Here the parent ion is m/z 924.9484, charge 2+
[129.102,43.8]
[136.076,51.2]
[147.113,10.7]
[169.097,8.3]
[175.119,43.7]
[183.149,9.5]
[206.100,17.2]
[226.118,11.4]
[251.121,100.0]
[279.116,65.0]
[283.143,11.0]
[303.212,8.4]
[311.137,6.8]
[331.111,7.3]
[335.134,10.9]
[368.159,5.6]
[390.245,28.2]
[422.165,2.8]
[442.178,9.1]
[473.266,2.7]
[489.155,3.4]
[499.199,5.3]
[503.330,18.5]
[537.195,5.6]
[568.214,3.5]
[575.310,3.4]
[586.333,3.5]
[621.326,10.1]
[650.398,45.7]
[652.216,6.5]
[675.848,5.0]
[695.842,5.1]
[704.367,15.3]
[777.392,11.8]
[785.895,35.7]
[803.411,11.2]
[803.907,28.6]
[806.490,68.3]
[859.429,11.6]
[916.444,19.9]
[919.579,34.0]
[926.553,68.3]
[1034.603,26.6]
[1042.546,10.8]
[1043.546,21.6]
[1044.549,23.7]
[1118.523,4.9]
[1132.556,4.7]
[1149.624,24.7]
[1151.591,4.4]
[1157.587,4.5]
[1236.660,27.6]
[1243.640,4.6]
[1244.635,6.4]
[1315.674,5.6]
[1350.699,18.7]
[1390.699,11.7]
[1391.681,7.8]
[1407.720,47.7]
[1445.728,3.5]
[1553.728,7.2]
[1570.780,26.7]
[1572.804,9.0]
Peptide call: MFYGNSDDIGVFLSKR (confidence 99%)
Formula: C83H125N21O25S
Calculated monoisotopic mass: 1847.8876 Da
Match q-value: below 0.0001
Protein: Recombining binding protein suppressor of hairless (Rbpj, P31266)
Residues: 171-186
Precursor neutral mass: 1847.882 Da
Order taken from the database: G10-V11
Identified fragments: [(251.12, "a2"), (806.49, "y7"), (279.12, "b2"), (136.08, "immonium Y"), (1407.72, "y13"), (650.40, "y5"), (175.12, "y1"), (785.90, "y14++"), (919.58, "y8"), (390.25, "y3"), (1236.66, "y11"), (1570.78, "y14"), (1034.60, "y9"), (1149.62, "y10"), (916.44, "p-NH3++"), (1350.70, "y12"), (503.33, "y4"), (704.37, "y13++"), (1390.70, "y13-NH3"), (859.43, "y15++"), (283.14, "internal FY-CO"), (335.13, "internal YGN"), (442.18, "b3"), (303.21, "y2"), (311.14, "internal FY"), (368.16, "internal FYG"), (499.20, "b4"), (695.84, "y13-NH3++"), (675.85, "y12++"), (575.31, "y10++"), (422.17, "internal YGNS")]

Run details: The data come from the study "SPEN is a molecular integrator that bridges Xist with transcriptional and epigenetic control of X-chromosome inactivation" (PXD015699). Organism of origin: Mus musculus. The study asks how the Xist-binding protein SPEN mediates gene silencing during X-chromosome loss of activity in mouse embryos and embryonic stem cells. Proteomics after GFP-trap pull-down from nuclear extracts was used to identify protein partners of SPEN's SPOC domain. Experimental condition: material: nuclear extract; extract: GFP-trap immunoprecipitate. The peptides come from proteins digested with trypsin. Spectra were acquired by HCD fragmentation; the instrument was Q Exactive HF-X.